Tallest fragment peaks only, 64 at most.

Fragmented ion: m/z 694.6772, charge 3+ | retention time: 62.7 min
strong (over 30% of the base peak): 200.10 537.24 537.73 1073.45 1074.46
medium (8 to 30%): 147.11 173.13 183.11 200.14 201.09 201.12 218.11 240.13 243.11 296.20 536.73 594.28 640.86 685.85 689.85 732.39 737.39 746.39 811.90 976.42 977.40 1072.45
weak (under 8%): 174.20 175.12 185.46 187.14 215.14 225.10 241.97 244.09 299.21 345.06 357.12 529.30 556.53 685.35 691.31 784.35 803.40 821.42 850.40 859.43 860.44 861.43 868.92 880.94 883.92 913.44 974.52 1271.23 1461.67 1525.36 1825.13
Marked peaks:
ion	m/z
b2-NH3	183.11
y2-H2O	200.10
b2	200.14
y2-NH3	201.09
y2	218.11
b3	299.21
b5	529.30
b12++	689.85
b13-H2O++	737.39
b13++	746.39
b14-NH3++	803.40
b14++	811.90
b15++	868.92
Best hit: AKVTEKETTFNELMNQQA (confidence 90%)
Mods: none; Elemental formula: C88H144N24O32S; Monoisotopic mass: 2081.0099 Da; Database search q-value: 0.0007; From protein: Trigger factor (tig, P0A851); Protein positions: 415-432; Observed mass: 2081.010 Da; Stretches of unproven order: A1-K2, T4-E5, K6-E12, Q17-A18

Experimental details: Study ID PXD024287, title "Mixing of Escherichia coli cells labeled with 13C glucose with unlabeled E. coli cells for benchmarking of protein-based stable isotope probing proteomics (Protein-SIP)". The sample was prepared from Escherichia coli. Conditions of this sample: strain: K-12; material: cell pellet; medium: M9 minimal medium with glucose. Enzyme: trypsin. Run on Q Exactive Plus, fragmented with HCD.